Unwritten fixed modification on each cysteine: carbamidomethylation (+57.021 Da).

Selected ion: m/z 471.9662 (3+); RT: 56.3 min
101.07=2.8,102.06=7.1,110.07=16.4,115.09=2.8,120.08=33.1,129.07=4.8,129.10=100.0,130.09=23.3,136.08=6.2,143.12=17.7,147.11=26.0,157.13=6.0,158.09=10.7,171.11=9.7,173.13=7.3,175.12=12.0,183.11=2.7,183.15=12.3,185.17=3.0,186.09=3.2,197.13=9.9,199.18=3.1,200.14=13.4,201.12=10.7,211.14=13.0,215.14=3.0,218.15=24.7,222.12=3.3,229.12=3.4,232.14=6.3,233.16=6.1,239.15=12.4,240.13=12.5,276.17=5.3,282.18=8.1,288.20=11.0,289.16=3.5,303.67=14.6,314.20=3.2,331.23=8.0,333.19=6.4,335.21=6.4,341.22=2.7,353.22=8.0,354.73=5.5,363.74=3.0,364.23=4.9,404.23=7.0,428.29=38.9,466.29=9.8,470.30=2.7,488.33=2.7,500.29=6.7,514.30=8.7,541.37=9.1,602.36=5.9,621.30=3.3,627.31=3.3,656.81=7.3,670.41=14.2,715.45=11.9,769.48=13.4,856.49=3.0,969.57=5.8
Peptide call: QKLFKVELPLAK (99%)
Modifications: none
Molecular formula: C68H116N16O16
Monoisotopic mass: 1412.8755 Da
Mass error: +0.9 ppm
Matched intensity: 65%
Cleavages seen: 7 of 11
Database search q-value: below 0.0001
Organism: Streptococcus mutans
Measured neutral mass: 1412.877 Da
Residues the ladder does not order: Q1-K5
Interpreted peaks:
101.07=2.8 a1,102.06=7.1 immonium E,110.07=16.4 none,115.09=2.8 none,120.08=33.1 b2-H2O(2+),129.07=4.8 none,129.10=100.0 y1-H2O,130.09=23.3 y1-NH3,136.08=6.2 none,143.12=17.7 none,147.11=26.0 y1,157.13=6.0 none,158.09=10.7 none,171.11=9.7 none,173.13=7.3 none,175.12=12.0 none,183.11=2.7 none,183.15=12.3 internal LP-CO,185.17=3.0 none,186.09=3.2 none,197.13=9.9 none,199.18=3.1 none,200.14=13.4 y2-H2O,201.12=10.7 y2-NH3,211.14=13.0 internal LP,215.14=3.0 none,218.15=24.7 y2,222.12=3.3 none,229.12=3.4 internal VE,232.14=6.3 none,233.16=6.1 none,239.15=12.4 b2-H2O,240.13=12.5 b2-NH3,276.17=5.3 internal FK,282.18=8.1 internal PLA,288.20=11.0 none,289.16=3.5 none,303.67=14.6 none,314.20=3.2 none,331.23=8.0 y3,333.19=6.4 none,335.21=6.4 none,341.22=2.7 none,353.22=8.0 b3-NH3,354.73=5.5 none,363.74=3.0 b6-H2O(2+),364.23=4.9 b6-NH3(2+),404.23=7.0 none,428.29=38.9 y4,466.29=9.8 parent-NH3(3+),470.30=2.7 internal KVEL,488.33=2.7 internal LFKV,500.29=6.7 b4-NH3,514.30=8.7 none,541.37=9.1 y5,602.36=5.9 none,621.30=3.3 none,627.31=3.3 none,656.81=7.3 none,670.41=14.2 y6,715.45=11.9 none,769.48=13.4 y7,856.49=3.0 b7-NH3,969.57=5.8 b8-NH3

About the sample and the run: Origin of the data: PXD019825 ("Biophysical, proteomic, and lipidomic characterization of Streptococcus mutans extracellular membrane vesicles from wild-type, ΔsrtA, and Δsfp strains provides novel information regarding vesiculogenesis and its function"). The sample originates from Streptococcus mutans serotype C. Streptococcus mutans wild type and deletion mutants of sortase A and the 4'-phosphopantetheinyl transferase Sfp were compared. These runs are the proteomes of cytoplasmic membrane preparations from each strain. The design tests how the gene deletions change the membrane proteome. For digestion, trypsin was used. Spectra were acquired on Q Exactive HF.